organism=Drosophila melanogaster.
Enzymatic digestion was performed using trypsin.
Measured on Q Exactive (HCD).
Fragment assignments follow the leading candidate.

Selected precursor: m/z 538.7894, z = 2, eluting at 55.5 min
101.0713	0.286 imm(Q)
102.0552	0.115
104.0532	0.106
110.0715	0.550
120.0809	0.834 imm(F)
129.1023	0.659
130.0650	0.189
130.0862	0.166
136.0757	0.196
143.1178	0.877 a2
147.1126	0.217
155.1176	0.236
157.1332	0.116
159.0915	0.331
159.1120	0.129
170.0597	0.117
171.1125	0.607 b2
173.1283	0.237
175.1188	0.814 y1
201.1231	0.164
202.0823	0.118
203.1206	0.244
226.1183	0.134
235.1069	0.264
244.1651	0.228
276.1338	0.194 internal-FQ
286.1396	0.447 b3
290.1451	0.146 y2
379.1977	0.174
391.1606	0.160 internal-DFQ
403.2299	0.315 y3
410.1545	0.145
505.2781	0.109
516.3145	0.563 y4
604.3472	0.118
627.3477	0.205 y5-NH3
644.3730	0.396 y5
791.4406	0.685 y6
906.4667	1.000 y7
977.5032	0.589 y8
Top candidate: VADFQIIDR, high, 99%
Modified residues: none; Molecular formula: C48H77N13O15; Mass error: -1.8 ppm; Matched intensity: 62%; Bond coverage: 8 of 8; Source protein: Large ribosomal subunit protein mL40 (mRpL40, Q9VGP7); Organism: Drosophila melanogaster